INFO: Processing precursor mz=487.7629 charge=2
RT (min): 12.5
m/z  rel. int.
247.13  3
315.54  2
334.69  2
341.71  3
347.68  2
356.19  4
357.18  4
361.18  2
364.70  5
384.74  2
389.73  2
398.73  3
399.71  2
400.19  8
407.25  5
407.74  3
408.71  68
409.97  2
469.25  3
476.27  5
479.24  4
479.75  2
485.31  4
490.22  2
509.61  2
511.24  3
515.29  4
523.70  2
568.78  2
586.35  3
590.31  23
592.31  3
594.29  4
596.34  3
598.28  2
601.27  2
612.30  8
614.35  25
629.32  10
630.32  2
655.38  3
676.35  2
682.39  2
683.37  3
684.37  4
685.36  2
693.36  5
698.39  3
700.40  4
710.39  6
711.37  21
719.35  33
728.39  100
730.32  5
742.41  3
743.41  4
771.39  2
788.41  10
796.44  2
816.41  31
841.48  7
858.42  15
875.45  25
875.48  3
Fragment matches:
247.13  y2+
356.19  b7-NH3++
357.18  internal LEN
361.18  y3+
364.70  b7++
479.24  precursor-NH3++
485.31  b5+
490.22  y4+
596.34  b6-H2O+
614.35  b6+
700.40  a7+
710.39  b7-H2O+
711.37  b7-NH3+
728.39  b7+
771.39  y7-NH3+
788.41  y7+
841.48  b8+
858.42  y8-NH3+
875.45  y8+
ID: VSKGLENID
Certainty: secure
Mods: none
Theoretical neutral mass: 973.5080 Da
Error: +3.3 ppm
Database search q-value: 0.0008
From protein: NADH dehydrogenase [ubiquinone] 1 alpha subcomplex subunit 1 (Ndufa1, O35683)
Location: 62-70
Taxon: Mus musculus
Precursor neutral mass: 973.511 Da
Stretches of unproven order: K3-L5

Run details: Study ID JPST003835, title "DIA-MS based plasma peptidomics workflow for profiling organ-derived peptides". The sample is from Mus musculus. Experimental condition: material: liver; extract: endogenous peptide extract. These peptides were analyzed without prior protease digestion. MS/MS acquired on timsTOF HT.